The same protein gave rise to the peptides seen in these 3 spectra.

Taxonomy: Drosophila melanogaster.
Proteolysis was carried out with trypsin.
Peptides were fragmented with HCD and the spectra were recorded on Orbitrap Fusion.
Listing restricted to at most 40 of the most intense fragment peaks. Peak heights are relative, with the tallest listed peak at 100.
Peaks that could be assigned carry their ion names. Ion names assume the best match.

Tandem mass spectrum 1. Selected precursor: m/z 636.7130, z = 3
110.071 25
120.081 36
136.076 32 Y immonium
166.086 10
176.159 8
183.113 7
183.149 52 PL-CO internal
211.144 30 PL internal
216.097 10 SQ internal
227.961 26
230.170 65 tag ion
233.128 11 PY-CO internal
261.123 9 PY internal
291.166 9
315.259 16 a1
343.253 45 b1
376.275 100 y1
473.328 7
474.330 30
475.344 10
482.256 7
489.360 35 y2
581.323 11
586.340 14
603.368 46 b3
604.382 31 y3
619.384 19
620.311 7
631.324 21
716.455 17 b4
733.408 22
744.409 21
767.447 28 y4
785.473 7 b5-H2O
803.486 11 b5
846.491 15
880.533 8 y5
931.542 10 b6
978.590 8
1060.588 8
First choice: [+229.1629]-IPYLSQPLYDLK[+229.1629]
Estimated probability: 0.99

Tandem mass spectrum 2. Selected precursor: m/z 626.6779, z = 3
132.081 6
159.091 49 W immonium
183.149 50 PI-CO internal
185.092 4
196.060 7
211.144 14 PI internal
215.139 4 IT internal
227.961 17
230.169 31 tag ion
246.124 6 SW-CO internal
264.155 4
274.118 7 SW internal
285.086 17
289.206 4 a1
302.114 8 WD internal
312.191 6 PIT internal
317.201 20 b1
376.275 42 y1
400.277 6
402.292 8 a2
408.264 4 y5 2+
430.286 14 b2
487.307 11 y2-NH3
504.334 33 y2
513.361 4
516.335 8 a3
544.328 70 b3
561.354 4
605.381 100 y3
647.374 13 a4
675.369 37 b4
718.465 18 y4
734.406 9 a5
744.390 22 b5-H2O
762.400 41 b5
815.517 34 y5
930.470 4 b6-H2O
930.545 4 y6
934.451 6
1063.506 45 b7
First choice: [+229.1629]-SINMSWDPITQK[+229.1629]
Estimated probability: 0.99

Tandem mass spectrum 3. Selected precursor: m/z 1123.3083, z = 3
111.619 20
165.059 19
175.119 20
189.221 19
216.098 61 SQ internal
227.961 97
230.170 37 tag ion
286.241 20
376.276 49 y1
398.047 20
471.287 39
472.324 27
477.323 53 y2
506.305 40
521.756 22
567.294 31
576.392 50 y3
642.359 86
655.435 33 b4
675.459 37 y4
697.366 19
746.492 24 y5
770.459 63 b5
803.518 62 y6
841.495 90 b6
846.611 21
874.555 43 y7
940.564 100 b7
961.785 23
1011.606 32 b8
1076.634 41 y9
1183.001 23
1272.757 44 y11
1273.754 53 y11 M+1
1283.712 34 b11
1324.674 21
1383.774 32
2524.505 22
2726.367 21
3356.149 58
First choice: [+229.1629]-IQALDAVASNAVLGLSQNTPVMAAGAVVTK[+229.1629]
Estimated probability: 0.99

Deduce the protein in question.
Poly(U)-binding-splicing factor hfp (hfp, Q8T6B9).

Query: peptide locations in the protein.
IPYLSQPLYDLK (40-51), SINMSWDPITQK (158-169), IQALDAVASNAVLGLSQNTPVMAAGAVVTK (334-363).

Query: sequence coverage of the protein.
54 of its 637 residues (8%).